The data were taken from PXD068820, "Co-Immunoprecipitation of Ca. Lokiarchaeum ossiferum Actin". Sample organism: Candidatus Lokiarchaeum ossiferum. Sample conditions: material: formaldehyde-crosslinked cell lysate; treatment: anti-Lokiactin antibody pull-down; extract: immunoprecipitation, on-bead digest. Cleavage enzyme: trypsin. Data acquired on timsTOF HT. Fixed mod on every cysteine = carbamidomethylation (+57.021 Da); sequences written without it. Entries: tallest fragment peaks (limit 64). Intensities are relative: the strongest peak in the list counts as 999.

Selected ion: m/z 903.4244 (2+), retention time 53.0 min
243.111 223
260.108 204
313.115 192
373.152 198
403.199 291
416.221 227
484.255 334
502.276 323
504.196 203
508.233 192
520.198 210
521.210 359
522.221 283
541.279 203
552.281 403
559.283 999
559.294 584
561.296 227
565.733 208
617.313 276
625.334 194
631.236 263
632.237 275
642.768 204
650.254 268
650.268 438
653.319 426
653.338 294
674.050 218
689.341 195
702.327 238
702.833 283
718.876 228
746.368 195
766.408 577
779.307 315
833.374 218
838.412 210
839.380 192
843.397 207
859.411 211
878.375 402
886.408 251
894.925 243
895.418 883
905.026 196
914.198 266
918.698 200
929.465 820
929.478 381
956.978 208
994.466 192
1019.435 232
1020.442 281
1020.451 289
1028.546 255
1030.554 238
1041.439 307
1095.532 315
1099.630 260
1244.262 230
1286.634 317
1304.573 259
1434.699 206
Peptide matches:
- MLGTVGEVCNWPEWK (prob. 0.90)
Mods: only the fixed ones; Precursor mass error: +3.6 ppm; Share of listed intensity explained: 24%; Bonds covered: 6 of 14; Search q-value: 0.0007; Source protein: Acetate--CoA ligase (NEF87_005086, A0ABY6HZQ2); Protein positions: 395-409; Taxon: Candidatus Lokiarchaeum; Residues whose order the peaks leave open: M1-T4, E7-V8, N10-W11, P12-K15
Marked peaks: [(403.199, "b4"), (484.255, "b5-18"), (502.276, "b5"), (541.279, "b6-18"), (559.283, "y4"), (559.294, "b6"), (702.327, "y11(2+)"), (702.833, "y11(2+) 13C"), (859.411, "y6"), (894.925, "p-17(2+)"), (1019.435, "y7"), (1020.442, "y7 13C"), (1304.573, "y10")]
Probably co-isolated: MQNFEEVYLTDYVR/2 at m/z 903.92, with b2 260.108, y4 552.281, y6 766.408, b6 779.307, b7 878.375, y7 929.478, y8 1028.546, b8 1041.439, y10 1286.634